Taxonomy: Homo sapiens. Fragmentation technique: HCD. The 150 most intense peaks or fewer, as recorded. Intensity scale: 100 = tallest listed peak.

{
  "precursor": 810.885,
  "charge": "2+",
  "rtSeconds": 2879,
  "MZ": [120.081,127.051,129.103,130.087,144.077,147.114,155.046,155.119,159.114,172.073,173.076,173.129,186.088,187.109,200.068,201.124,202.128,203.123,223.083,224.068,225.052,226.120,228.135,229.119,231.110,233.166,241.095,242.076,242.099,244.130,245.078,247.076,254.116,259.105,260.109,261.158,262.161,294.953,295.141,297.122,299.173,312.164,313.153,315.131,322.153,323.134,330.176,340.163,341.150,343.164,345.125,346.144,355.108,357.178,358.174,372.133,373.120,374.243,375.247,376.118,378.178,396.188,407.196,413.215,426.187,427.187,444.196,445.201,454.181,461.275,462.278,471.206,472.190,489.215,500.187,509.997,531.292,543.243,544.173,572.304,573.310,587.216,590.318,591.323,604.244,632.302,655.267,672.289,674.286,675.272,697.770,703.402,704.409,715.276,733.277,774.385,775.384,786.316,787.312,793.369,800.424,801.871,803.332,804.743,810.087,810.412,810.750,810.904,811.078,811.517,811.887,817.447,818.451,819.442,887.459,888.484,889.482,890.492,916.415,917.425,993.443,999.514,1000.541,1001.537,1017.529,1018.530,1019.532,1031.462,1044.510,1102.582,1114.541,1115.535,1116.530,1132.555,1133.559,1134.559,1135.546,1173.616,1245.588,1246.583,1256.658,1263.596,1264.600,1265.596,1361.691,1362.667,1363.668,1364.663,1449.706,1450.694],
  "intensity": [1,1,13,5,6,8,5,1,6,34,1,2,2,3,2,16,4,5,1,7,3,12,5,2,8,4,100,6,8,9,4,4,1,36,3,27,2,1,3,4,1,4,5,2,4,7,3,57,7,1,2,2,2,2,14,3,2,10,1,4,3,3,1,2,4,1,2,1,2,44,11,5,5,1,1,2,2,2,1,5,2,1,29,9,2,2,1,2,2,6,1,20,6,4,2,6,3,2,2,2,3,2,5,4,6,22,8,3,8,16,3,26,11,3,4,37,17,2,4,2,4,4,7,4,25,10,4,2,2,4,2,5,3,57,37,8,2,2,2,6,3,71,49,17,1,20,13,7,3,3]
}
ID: NGSVMDEANLESLNK, near certain
Formula: C65H109N19O27S
Monoisotopic mass: 1619.7461 Da
Backbone bonds with an ion: 13 of 14
Protein match: Solute carrier organic anion transporter family member 1B1 (SLCO1B1, Q9Y6L6)
Position in protein: 661-675
Observed mass: 1619.755 Da
Fragment assignments: 241.095 is b3-H2O, 1263.596 is y11, 1132.555 is y10, 340.163 is b4-H2O, 1264.600 is y11+i, 461.275 is y4, 1133.559 is y10+i, 888.484 is y8, 259.105 is b3, 172.073 is b2, 590.318 is y5, 261.158 is y2, 817.447 is y7, 1017.529 is y9, 1362.667 is y12, 703.402 is y6, 889.482 is y8+i, 1265.596 is y11+2i, 201.124 is int(SL), 358.174 is b4, 1363.668 is y12+i, 129.103 is y1-H2O, 462.278 is y4+i, 818.451 is y7+i, 374.243 is y3, 1018.530 is y9+i, 591.323 is y5+i, 244.130 is y2-NH3, 147.114 is y1, 231.110 is a3, 242.099 is b3-H2O+i, 1134.559 is y10+2i, 1364.663 is y12+2i, 341.150 is b4-NH3, 159.114 is int(SV-CO), 144.077 is a2, 242.076 is b3-NH3, 704.409 is y6+i, 1115.535 is y10-NH3, 471.206 is b5-H2O, 228.135 is int(NL), 572.304 is y5-H2O, 155.046 is b2-NH3, 130.087 is y1-NH3, 472.190 is b5-NH3, 376.118 is int(MDE), 247.076 is int(MD), 245.078 is int(DE), 999.514 is y9-H2O, 297.122 is int(EAN-H2O), 1019.532 is y9+2i, 202.128 is int(SL)+i, 715.276 is b7-H2O, 330.176 is a4, 800.424 is y7-NH3, 1116.530 is y10-NH3+i, 1449.706 is y13, 187.109 is int(SV), 260.109 is b3+i, 632.302 is y11²⁺, 1114.541 is y10-H2O, 346.144 is int(VMD), 173.129 is int(SL-CO), 890.492 is y8+2i, 186.088 is int(AN), 1245.588 is y11-H2O, 315.131 is int(EAN), 1031.462 is b10, 262.161 is y2+i, 786.316 is b8-H2O, 604.244 is b6, 357.178 is int(NLE), 573.310 is y5-H2O+i, 173.076 is b2+i, 489.215 is b5, 587.216 is b6-NH3, 375.247 is y3+i, 299.173 is int(ANL)